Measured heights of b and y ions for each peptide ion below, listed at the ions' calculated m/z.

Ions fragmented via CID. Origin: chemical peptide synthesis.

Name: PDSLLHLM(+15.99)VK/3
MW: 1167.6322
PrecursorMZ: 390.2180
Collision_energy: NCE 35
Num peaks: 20
147.113 70 y1
213.087 140 b2
246.181 30 y2
300.119 80 b3
322.183 420 y5++
332.177 490 b6++
378.725 150 y6++
393.217 20 y3
413.203 120 b4
435.267 80 y7++
462.236 210 b8++
478.784 879 y8++
506.301 559 y4
511.771 130 b9++
526.287 150 b5
536.297 999 y9++
643.360 220 y5
663.346 40 b6
756.444 70 y6
923.466 10 b8

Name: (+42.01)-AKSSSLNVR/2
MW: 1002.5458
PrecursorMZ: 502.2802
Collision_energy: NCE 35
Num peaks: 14
175.119 70 y1
242.150 70 b2
274.187 30 y2
329.182 90 b3
388.230 60 y3
415.224 10 b8++
416.214 60 b4
445.756 629 y8++
588.346 230 y5
616.330 10 b6
675.378 539 y6
762.410 999 y7
829.441 20 b8
890.505 10 y8

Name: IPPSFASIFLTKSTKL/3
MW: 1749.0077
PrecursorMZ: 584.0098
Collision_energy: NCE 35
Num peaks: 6
211.144 86 b2
569.348 52 y10++
678.400 34 y12++
721.916 34 y13++
770.443 999 y14++
818.969 138 y15++

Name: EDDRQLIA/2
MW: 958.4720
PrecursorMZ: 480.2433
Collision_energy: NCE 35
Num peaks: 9
203.139 80 y2
245.077 10 b2
379.177 100 b6++
415.722 20 y7++
435.719 999 b7++
444.282 20 y4
644.263 10 b5
757.348 200 b6
870.432 10 b7

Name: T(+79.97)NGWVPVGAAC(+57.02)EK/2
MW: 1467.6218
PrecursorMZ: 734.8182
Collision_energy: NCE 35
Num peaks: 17
276.155 10 y2
436.186 50 y3
507.223 130 y4
539.165 60 b4
558.779 40 y10++
578.260 70 y5
587.290 30 y11++
635.282 110 y6
638.233 200 b5
644.311 10 y12++
831.403 999 y8
834.355 20 b7
930.471 210 y9
962.413 20 b9
1033.450 20 b10
1116.551 40 y10
1173.572 20 y11

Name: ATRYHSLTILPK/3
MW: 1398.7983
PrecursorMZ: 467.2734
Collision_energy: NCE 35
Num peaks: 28
147.113 40 y1
173.092 80 b2
244.166 440 y2
286.194 30 y5++
315.161 529 b5++
329.193 40 b3
342.736 30 y6++
357.250 110 y3
358.677 799 b6++
386.252 90 y7++
415.219 460 b7++
454.782 50 y8++
470.334 20 y4
492.257 50 b4
522.285 380 b9++
536.313 30 y9++
571.381 909 y5
578.827 999 b10++
614.364 130 y10++
627.354 240 b11++
629.315 340 b5
664.888 70 y11++
684.465 290 y6
716.347 50 b6
771.497 340 y7
829.432 30 b7
930.479 20 b8
1043.563 10 b9

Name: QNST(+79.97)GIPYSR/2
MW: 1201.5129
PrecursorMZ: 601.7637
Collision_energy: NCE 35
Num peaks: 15
175.119 20 y1
243.109 10 b2
262.151 20 y2
330.141 10 b3
425.214 20 y3
437.197 20 y7++
480.713 20 y8++
511.155 20 b4
522.267 999 y4
537.734 40 y9++
568.176 40 b5
635.351 20 y5
681.260 120 b6
692.373 60 y6
960.419 20 y8

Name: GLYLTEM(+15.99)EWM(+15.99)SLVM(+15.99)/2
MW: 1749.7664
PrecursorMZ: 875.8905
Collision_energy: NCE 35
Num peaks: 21
265.122 275 y2
334.176 116 b3
378.206 145 y3
447.260 304 b4
465.238 246 y4
612.273 290 y5
677.350 203 b6
798.352 536 y6
824.386 420 b7
927.395 203 y7
953.428 217 b8
1074.430 319 y8
1139.508 333 b9
1203.473 246 y9
1286.543 333 b10
1304.521 854 y10
1373.575 203 b11
1417.605 101 y11
1486.659 680 b12
1580.668 14 y12
1585.728 999 b13

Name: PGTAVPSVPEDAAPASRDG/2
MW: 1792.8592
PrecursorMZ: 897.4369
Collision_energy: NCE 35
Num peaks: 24
327.166 100 b4
426.235 250 b5
523.287 20 b6
543.247 10 y11++
602.289 140 y6
610.320 20 b7
636.297 10 y13++
673.326 60 y7
684.823 30 y14++
709.388 120 b8
734.357 30 y15++
744.363 140 y8
769.876 30 y16++
802.407 40 b17++
806.441 10 b9
820.400 20 y17++
859.390 90 y9
1050.510 70 b11
1085.486 470 y11
1184.554 30 y12
1192.584 60 b13
1271.586 30 y13
1368.639 999 y14
1467.707 30 y15

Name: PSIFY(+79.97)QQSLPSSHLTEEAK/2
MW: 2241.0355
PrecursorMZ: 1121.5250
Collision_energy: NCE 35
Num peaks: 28
577.283 40 y5
688.274 50 b5
690.367 20 y6
816.333 50 b6
827.426 40 y7
833.387 20 b14++
883.911 10 b15++
899.406 30 y15++
914.458 40 y8
944.391 80 b7
948.432 20 b16++
972.941 80 y16++
1001.490 40 y9
1012.954 130 b17++
1029.483 80 y17++
1031.423 40 b8
1048.472 110 b18++
1072.999 200 y18++
1098.543 999 y10
1144.507 70 b9
1211.627 130 y11
1298.659 130 y12
1426.717 40 y13
1552.683 20 b13
1554.776 40 y14
1665.767 60 b14
1797.806 30 y15
1895.858 30 b16

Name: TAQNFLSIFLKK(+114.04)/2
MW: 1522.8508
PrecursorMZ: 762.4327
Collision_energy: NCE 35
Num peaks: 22
261.156 290 y1
301.151 40 b3
389.251 539 y2
415.194 60 b4
502.335 380 y3
555.340 30 y8++
562.262 230 b5
612.361 40 y9++
632.358 20 b11++
649.403 999 y4
675.346 150 b6
676.390 340 y10++
711.909 40 y11++
849.519 949 y6
875.462 90 b8
962.603 709 y7
1022.531 90 b9
1109.672 190 y8
1135.615 120 b10
1223.715 200 y9
1263.710 50 b11
1351.773 20 y10

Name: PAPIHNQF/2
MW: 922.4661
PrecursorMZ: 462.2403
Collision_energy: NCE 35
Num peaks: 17
166.086 549 y1
169.097 320 b2
266.150 20 b3
294.145 480 y2
315.672 60 b6++
329.669 40 y5++
378.195 490 y6++
379.234 979 b4
408.188 150 y3
413.714 60 y7++
516.293 200 b5
545.247 140 y4
630.336 150 b6
658.331 60 y5
755.383 999 y6
758.394 230 b7
826.421 60 y7

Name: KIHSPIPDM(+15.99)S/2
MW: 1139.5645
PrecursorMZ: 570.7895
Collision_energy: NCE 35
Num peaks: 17
242.186 20 b2
253.085 90 y2
368.112 30 y3
379.245 160 b3
444.751 40 b8++
465.165 999 y4
466.277 250 b4
506.742 30 y9++
518.268 390 b9++
563.330 30 b5
675.302 120 y6
676.414 909 b6
762.334 210 y7
773.467 30 b7
888.494 150 b8
899.393 50 y8
1012.477 30 y9

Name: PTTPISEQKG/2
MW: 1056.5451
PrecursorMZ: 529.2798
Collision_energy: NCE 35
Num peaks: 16
199.108 92 b2
204.134 34 y2
300.155 80 b3
332.193 80 y3
379.706 69 y7++
430.230 115 y8++
461.235 34 y4
510.292 126 b5
548.267 184 y5
597.324 23 b6
661.352 69 y6
726.367 80 b7
758.404 999 y7
854.425 80 b8
859.452 517 y8
960.500 115 y9